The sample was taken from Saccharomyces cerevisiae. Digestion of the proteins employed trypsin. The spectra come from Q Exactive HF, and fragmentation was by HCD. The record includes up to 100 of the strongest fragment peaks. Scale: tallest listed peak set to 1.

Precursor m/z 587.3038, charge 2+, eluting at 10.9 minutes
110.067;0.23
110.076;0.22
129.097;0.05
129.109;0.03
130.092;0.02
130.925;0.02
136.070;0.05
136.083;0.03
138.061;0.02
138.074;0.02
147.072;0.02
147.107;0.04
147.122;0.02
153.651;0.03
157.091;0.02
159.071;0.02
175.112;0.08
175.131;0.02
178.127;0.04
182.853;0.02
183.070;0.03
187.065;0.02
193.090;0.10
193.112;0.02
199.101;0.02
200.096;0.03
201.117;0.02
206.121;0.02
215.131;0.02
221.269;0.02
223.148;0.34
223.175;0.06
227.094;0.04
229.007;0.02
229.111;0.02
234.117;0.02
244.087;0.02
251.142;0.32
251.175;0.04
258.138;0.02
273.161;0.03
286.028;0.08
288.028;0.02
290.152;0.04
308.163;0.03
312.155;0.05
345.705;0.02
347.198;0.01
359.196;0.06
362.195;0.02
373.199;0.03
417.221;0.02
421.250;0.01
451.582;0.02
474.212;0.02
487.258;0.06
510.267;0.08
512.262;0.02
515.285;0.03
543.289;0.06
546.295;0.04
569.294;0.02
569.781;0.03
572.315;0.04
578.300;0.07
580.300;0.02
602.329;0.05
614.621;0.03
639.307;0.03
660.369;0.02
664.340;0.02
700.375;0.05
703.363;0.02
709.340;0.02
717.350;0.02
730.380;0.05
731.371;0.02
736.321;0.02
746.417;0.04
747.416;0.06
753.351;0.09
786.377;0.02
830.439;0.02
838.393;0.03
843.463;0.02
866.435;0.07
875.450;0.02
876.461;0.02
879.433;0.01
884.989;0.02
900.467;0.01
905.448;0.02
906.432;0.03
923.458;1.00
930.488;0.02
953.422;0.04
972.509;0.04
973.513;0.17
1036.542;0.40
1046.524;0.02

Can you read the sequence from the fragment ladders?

The precursor ion at m/z 587.3038 carries charge 2+, so its neutral mass is 1172.593 Da.

For the y series, read from the C-terminus and start from water plus a proton (19.018):
y(n) 510.267: +491.249 = an open gap
y(n) 639.307: +129.040 = E
y(n) 753.351: +114.044 = N
y(n) 866.435: +113.084 = L/I
y(n) 923.458: +57.023 = G
y(n) 1036.542: +113.084 = L/I
From the final y ion to the full peptide (MH+): 137.06 = H

Reading, N- to C-terminus: HLGLNE<491.249> (unresolved stretches are given as masses). L stands for leucine or isoleucine, which have the same mass.

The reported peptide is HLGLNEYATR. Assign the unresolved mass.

YATR accounts for the 491.249 gap (calc. 491.249).
Peptide mass: 1172.594 Da (calculated).

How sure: 99%
Peak labels: y8 923.458, y9 1036.542, y6 753.351, y4 510.267, precursor-18(2+) 578.300, y7 866.435, y5 639.307, y8-17 906.432, b6 664.340, y8-18 905.448, y6-17 736.321